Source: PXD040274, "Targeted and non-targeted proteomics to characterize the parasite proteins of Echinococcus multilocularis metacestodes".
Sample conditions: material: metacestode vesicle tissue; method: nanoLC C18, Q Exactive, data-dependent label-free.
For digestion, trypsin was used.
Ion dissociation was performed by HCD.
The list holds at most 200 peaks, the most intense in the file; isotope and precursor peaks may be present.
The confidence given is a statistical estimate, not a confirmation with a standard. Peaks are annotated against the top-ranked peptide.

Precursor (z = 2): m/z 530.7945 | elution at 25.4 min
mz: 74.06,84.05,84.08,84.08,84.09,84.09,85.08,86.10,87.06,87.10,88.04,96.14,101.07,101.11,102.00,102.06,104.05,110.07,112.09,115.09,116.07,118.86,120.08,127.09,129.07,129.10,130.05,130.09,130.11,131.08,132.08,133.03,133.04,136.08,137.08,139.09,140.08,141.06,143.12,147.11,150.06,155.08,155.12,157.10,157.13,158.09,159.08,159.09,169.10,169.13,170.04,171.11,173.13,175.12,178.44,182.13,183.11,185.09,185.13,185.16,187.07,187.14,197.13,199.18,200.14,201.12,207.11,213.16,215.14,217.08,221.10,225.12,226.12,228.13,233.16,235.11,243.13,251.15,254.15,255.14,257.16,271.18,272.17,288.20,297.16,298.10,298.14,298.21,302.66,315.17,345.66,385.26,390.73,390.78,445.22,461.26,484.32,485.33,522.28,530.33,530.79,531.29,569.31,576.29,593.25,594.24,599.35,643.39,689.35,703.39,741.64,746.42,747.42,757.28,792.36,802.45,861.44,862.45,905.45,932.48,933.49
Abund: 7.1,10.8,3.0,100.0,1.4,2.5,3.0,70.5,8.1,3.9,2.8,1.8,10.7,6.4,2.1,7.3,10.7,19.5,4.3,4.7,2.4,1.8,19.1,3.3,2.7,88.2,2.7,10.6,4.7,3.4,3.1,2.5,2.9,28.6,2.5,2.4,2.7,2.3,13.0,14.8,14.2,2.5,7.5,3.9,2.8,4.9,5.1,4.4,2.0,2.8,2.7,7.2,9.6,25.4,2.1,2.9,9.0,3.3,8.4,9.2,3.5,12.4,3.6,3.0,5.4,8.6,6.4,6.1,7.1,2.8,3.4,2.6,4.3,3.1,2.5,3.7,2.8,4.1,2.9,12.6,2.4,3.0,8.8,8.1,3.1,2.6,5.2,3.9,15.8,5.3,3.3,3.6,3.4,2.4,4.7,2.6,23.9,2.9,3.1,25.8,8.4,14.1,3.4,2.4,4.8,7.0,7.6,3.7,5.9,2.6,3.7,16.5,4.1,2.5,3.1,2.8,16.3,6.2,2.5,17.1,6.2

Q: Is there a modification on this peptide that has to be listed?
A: Negative.

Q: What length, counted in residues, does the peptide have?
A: Residue count: 9.

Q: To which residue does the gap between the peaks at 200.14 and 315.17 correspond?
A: Spacing 115.03 -> aspartate (D), residue mass 115.03.

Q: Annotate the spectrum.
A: 175.12: y1 +R, 272.17: y2 +P, 385.26: y3 +L, 484.32: y4 +V, 599.35: y5 +D, 746.42: y6 +F, 861.44: y7 +D, 932.48: y8 +A, 200.14: b2 +KA, 315.17: b3 +D, 158.09: y1-NH3, 255.14: y2-NH3, 182.13: b2-H2O, 183.11: b2-NH3, 297.16: b3-H2O, 298.14: b3-NH3, 101.11: a1, 522.28: p-NH3++, 530.79: p++, 84.08: imm K-NH3, 86.10: imm L/I, 88.04: imm D, 112.09: imm R-NH3, 120.08: imm F, 85.08: imm K-NH3 13C, 87.10: imm L/I 13C, 485.33: y4 13C, 747.42: y6 13C, 862.45: y7 13C, 933.49: y8 13C

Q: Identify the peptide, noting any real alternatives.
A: KADFDVLPR
Match probability: 99%
Not ruled out: nothing close

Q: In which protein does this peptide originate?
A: Rab protein geranylgeranyltransferase component (EmuJ_000522400, A0A068Y0F8), residues 179 to 187.

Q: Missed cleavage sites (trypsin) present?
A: Yes: after K1 (1 in all).

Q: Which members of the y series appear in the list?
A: y1, y2, y3, y4, y5, y6, y7 and y8.

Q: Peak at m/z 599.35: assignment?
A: Ion y5 is the peak at m/z 599.35: the last 5 residues (DVLPR), charge 1+.